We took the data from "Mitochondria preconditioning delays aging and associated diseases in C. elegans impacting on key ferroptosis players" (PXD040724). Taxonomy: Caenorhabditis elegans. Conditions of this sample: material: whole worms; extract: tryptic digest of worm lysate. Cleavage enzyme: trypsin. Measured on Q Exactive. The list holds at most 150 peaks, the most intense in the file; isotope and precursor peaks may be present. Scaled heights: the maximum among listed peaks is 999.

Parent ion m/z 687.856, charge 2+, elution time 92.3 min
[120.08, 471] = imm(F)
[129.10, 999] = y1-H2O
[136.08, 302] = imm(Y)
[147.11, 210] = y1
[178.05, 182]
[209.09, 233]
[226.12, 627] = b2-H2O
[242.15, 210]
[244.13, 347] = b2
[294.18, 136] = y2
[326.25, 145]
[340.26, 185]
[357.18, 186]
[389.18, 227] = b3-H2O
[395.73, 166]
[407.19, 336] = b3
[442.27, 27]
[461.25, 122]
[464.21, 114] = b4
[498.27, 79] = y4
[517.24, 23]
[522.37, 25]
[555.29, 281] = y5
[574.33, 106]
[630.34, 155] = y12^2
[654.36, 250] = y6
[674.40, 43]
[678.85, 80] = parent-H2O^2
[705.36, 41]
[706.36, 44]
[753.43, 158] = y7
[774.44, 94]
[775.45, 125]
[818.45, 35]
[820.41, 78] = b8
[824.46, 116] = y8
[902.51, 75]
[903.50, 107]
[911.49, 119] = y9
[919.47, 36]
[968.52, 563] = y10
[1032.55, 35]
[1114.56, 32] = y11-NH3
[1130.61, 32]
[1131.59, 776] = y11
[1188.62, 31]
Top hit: DKYGSAVVGGFFK
How sure: 0.99
Other possibilities: none close
Chemical formula: C65H95N15O18
Protein match: Putative aminopeptidase W07G4.4 (lap-2, Q27245)
Residues the ladder does not order: G10-F11